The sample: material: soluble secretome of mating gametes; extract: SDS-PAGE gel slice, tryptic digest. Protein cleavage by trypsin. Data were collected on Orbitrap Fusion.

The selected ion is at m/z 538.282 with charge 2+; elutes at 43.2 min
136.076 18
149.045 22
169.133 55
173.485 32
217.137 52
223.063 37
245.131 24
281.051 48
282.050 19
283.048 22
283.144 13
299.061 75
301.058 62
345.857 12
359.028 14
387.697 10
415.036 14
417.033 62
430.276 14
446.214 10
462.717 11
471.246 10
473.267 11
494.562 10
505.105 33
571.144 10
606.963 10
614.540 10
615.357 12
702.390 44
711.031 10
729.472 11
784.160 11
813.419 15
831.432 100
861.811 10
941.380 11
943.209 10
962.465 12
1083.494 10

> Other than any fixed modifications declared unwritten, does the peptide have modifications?
No, there is none to report.

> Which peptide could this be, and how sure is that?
{"LMESGQALAR": 0.99}

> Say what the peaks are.
831.432 is y8 | 217.137 is a2 | 702.390 is y7 | 245.131 is b2 | 813.419 is y8-18 | 430.276 is y4 | 962.465 is y9 | 615.357 is y6

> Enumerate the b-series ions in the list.
b2.

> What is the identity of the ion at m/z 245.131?
m/z 245.131 corresponds to b2, i.e. the first 2 residues (LM), charge 1+.

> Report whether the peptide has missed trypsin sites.
There are none.